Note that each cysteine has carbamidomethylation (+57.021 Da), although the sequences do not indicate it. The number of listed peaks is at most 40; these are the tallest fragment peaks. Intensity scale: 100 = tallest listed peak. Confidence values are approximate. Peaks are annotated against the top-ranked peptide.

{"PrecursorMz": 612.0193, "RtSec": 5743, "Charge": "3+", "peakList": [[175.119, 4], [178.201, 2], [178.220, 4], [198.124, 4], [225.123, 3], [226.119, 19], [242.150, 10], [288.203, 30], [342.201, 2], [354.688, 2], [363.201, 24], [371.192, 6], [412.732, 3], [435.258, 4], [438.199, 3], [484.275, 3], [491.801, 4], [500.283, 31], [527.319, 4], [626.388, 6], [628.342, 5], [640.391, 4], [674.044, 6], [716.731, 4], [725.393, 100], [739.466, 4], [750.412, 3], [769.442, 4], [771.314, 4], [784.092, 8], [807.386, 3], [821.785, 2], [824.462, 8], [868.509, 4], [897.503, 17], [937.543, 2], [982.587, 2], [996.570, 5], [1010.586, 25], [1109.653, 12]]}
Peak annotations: [(725.393, "y6"), (500.283, "y4"), (288.203, "y2"), (1010.586, "b9"), (363.201, "y6(2+)"), (226.119, "int(PQ)"), (897.503, "b8"), (1109.653, "b10"), (242.150, "b2"), (824.462, "y7"), (371.192, "b3"), (628.342, "y5"), (175.119, "y1"), (198.124, "int(PQ-CO)"), (225.123, "b2-NH3"), (438.199, "int(PQPD)"), (484.275, "b4"), (412.732, "y7(2+)"), (937.543, "y8"), (354.688, "y6-NH3(2+)"), (342.201, "int(DLL)"), (982.587, "a9")]
Shortlist: {"LQELGKDLLVPQPDLR": "99%"}
Mods: none
Intensity explained: 81%
Backbone bonds with an ion: 10 of 15
Neutral mass: 1833.036 Da

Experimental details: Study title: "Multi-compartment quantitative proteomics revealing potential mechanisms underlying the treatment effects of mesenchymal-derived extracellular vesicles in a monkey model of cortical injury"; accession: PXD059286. Sample species: Macaca mulatta. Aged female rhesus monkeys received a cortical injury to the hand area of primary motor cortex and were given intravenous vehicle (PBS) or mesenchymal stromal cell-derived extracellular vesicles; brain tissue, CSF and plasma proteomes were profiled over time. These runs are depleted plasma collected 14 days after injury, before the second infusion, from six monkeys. The sample: material: depleted plasma; health: cortical injury of primary motor cortex; time: 14 days after injury (before second infusion). Proteins were proteolysed with trypsin. The mass spectrometer used was Orbitrap Fusion Lumos, with HCD as the fragmentation method.